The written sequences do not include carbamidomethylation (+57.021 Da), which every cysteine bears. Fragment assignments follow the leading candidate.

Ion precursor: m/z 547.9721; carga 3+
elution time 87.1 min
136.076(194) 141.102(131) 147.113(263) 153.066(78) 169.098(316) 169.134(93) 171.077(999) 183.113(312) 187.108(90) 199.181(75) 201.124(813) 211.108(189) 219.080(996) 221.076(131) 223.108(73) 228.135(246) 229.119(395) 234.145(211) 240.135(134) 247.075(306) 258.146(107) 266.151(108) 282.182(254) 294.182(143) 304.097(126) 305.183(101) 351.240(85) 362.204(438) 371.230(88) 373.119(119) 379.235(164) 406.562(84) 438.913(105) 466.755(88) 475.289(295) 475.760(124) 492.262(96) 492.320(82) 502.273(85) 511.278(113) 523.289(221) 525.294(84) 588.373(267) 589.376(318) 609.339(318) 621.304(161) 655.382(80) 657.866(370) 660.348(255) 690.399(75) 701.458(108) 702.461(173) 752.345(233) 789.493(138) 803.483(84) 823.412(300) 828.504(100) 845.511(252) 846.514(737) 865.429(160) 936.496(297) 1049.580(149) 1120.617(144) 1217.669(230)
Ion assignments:
- 147.113: y1 +K
- 294.182: y2 +F
- 183.113: y3++ +A
- 523.289: y5 +GT
- 660.348: y6 +H
- 823.412: y7 +Y
- 936.496: y8 +L
- 1049.580: y9 +I
- 525.294: y9++
- 1120.617: y10 +A
- 1217.669: y11 +P
- 609.339: y11++
- 657.866: y12++ +P
- 438.913: y12+++
- 229.119: b2 +EV
- 211.108: b2-H2O
- 201.124: a2
- 266.151: int PPA
- 282.182: int PAI
- 379.235: int PPAI
- 492.320: int PPAIL
- 655.382: int PPAILY
- 136.076: immonium Y
Proposed peptides:
* EVVPPAILYHGTAFK - high, 99%
Mods: none
Formula: C79H120N18O20
Calculated mass: 1640.8926 Da
Matched intensity: 39%
Backbone bonds with an ion: 12 of 14
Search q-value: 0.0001
From protein: Probable RNA 2'-phosphotransferase (kptA, Q8R5N7)
Location: 90-104
Measured neutral mass: 1640.894 Da
Residues the ladder does not order: E1-V2, G11-T12
Likely interfering peptide: LNIMESVMR, charge 2, m/z 546.78; its peaks: b2 228.135, y4 492.262, y5 621.304, y6 752.345, y7 865.429

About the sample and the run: The sample material stems from Fusobacterium nucleatum subsp. nucleatum ATCC 23726. Gel band excision with in-gel trypsin digestion, or reduction/alkylation, acetone precipitation, Lys-C/trypsin digestion of total protein; nanoLC-MS/MS on Orbitrap Fusion ETD with EASY-nLC 1000; MaxQuant label-free quantification. The sample: strain: ATCC 23726; material: cells; genome: NZ_CP028109.1. Proteins were digested with trypsin. Instrument = Orbitrap Fusion; fragmentation = HCD.